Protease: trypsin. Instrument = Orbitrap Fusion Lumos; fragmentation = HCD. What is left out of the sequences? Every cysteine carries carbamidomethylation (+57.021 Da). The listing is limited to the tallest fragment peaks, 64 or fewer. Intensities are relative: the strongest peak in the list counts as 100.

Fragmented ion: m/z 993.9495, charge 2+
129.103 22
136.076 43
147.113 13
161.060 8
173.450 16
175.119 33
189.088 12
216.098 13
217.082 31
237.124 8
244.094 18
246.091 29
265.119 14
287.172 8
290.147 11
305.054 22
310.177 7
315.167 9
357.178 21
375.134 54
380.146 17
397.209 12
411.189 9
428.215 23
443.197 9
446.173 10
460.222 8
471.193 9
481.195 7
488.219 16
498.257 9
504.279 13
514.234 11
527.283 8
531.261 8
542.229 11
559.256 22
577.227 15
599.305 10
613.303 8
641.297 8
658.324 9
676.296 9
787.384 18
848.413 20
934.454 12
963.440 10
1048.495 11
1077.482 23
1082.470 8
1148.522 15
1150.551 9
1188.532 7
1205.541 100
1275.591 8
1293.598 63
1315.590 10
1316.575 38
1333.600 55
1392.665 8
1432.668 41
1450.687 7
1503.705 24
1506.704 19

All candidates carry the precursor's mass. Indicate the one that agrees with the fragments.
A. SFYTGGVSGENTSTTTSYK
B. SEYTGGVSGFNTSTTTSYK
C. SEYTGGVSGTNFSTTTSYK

Choose C, SEYTGGVSGTNFSTTTSYK.

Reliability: secure, 99%
Interpreted peaks: 147.113 is y1; 310.177 is y2; 397.209 is y3; 498.257 is y4; 599.305 is y5; 787.384 is y7; 934.454 is y8; 1048.495 is y9; 1293.598 is y12; 1392.665 is y13; 1506.704 is y15; 217.082 is b2; 380.146 is b3; 481.195 is b4; 129.103 is y1-H2O; 1275.591 is y12-H2O; 1432.668 is y14-NH3; 577.227 is b6-H2O; 676.296 is b7-H2O; 189.088 is a2; 216.098 is internal TGG; 315.167 is internal TGGV; 136.076 is Imm-Y